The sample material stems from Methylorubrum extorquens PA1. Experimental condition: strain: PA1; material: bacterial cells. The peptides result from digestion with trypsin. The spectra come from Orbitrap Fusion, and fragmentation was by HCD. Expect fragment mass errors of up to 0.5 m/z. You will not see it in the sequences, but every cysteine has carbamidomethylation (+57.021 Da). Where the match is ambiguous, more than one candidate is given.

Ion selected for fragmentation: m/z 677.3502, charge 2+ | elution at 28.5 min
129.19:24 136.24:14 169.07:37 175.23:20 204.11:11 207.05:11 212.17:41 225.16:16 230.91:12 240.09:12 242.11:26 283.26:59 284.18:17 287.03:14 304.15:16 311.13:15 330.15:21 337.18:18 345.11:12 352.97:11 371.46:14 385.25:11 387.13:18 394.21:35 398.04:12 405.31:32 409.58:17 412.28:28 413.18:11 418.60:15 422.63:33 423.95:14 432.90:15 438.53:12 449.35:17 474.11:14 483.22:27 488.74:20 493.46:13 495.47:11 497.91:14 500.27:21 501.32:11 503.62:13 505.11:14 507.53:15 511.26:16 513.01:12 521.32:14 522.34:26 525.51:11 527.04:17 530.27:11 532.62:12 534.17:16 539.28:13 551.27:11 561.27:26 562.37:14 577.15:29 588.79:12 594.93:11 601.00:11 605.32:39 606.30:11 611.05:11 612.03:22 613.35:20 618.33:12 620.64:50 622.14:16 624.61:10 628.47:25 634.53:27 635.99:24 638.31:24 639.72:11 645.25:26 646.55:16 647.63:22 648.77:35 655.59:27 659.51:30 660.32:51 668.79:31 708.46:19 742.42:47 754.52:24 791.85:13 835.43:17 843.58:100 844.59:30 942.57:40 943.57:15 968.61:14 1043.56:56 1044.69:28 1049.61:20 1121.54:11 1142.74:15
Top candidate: GGPVTVTHAEMVR
P(correct): 99%
Elemental formula: C57H96N18O18S
Calculated mass: 1352.6871 Da
Mass error: -0.9 ppm
Cleavages seen: 10 of 12
Species: Methylorubrum extorquens
Measured neutral mass: 1352.686 Da
Stretches of unproven order: A9-E10, M11-V12
Peak labels:
  175.23 y1
  405.31 y3
  605.32 y5
  742.42 y6
  843.58 y7
  422.63 y7^2+
  942.57 y8
  1043.56 y9
  522.34 y9^2+
  1142.74 y10
  620.64 y11^2+
  648.77 y12^2+
  212.17 b3
  311.13 b4
  412.28 b5
  511.26 b6
  394.21 b5-H2O
  283.26 a4
  668.79 p-H2O^2+
  606.30 y5 iso1
  844.59 y7 iso1
  943.57 y8 iso1
  1044.69 y9 iso1